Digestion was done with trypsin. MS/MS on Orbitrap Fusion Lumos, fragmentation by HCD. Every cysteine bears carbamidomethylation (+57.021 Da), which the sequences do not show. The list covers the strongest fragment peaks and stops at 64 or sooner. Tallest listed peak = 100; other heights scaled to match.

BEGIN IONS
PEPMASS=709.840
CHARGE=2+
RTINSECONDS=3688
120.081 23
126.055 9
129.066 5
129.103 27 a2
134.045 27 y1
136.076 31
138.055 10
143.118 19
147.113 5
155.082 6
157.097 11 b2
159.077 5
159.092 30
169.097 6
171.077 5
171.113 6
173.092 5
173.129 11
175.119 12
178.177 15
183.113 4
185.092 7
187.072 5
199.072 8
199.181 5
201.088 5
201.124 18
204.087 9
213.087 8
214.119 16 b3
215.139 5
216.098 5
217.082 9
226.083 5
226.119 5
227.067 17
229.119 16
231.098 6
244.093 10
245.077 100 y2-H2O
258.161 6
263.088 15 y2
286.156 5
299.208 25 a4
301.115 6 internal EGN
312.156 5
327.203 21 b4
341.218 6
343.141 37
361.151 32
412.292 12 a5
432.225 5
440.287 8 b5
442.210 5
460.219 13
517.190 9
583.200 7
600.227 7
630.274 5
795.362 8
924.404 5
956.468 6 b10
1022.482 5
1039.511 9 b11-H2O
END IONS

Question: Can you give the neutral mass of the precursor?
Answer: 1417.665 Da, obtained as 2 × (m/z − 1.00728).

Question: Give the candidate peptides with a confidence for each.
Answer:
* GVGIISEGNETVED: near certain, 99%

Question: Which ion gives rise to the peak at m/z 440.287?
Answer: The ion observed at m/z 440.287 is b5. It represents the first 5 residues (GVGII), charge 1+.

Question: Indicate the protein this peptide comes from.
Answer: Sodium/potassium-transporting ATPase subunit alpha-2 (ATP1A2, P24797, Gallus gallus), residues 624 to 637; number of other genes with the same peptide: 12.